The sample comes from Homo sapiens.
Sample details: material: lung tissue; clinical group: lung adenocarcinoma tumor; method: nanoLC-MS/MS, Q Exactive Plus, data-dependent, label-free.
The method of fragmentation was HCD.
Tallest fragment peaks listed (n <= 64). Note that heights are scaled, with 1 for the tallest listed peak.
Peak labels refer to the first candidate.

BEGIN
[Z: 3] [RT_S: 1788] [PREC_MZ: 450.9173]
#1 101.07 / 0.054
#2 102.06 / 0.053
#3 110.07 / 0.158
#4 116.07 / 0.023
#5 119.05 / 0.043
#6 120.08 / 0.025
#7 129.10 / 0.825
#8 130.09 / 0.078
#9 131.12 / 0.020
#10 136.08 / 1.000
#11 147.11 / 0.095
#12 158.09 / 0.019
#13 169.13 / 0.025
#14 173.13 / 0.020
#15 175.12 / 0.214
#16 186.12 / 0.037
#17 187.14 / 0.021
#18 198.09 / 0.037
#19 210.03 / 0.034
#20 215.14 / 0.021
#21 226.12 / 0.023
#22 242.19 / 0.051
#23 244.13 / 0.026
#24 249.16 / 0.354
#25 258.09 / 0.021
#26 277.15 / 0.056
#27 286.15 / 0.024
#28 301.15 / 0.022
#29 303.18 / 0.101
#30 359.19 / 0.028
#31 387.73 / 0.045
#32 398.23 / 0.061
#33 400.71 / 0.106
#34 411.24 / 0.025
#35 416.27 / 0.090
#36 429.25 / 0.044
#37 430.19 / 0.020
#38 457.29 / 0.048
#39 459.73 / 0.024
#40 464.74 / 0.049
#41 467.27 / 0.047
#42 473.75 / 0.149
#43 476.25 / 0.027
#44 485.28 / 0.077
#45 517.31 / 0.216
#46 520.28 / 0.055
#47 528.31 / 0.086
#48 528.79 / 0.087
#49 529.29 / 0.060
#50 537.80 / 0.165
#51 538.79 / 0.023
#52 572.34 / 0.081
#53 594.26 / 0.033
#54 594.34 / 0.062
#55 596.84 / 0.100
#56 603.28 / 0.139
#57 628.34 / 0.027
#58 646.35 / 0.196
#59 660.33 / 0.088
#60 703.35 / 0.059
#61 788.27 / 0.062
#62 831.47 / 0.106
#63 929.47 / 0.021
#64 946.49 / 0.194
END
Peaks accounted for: {"175.12": "y1 +R", "303.18": "y2 +Q", "416.27": "y3 +L", "517.31": "y4 +T", "646.35": "y5 +E", "387.73": "y6²⁺ +K", "831.47": "y7 +G", "946.49": "y8 +N(deam)", "473.75": "y8²⁺", "537.80": "y9²⁺ +K", "594.34": "y10²⁺ +L", "277.15": "b2 +YL", "520.28": "b4 +KN(deam)", "158.09": "y1-NH3", "286.15": "y2-NH3", "628.34": "y5-H2O", "929.47": "y8-NH3", "464.74": "y8-H2O²⁺", "528.79": "y9-H2O²⁺", "529.29": "y9-NH3²⁺", "459.73": "b8-NH3²⁺", "249.16": "a2", "186.12": "internal GK", "187.14": "internal TL-CO", "215.14": "internal TL", "242.19": "internal LK", "244.13": "internal KN(deam)", "301.15": "internal KN(deam)G", "359.19": "internal KET", "429.25": "internal KN(deam)GK", "430.19": "internal N(deam)GKE", "101.07": "immonium Q", "102.06": "immonium E", "136.08": "immonium Y"}
Call: YLKN(deam)GKETLQR, 99%
Modifications: deamidation on N4 | Order taken from the database: none